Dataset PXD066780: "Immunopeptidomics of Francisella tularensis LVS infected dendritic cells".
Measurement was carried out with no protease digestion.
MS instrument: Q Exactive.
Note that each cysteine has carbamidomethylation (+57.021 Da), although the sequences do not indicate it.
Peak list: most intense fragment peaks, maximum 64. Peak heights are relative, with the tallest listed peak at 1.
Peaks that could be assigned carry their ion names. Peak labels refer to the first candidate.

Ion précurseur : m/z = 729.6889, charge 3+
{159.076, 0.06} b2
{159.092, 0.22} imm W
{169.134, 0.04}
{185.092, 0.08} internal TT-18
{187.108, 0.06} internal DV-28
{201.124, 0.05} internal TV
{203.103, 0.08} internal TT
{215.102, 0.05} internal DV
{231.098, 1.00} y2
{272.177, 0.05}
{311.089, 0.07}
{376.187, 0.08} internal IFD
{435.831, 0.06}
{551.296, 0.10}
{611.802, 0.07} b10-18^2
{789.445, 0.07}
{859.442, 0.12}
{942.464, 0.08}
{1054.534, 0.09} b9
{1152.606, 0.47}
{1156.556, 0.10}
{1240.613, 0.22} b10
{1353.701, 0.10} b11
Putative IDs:
1) TGTTVYRQFWIFDVQNPD 90%
Matched intensity: 65% | Backbone bonds with an ion: 5 of 17 | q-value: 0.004 | Protein match: Platelet glycoprotein 4 (Cd36, Q08857) | Position in protein: 57-74 | Species: Mus musculus | Order not fixed by the main ion series: T1-G2, T3-F9, F12-N16, P17-D18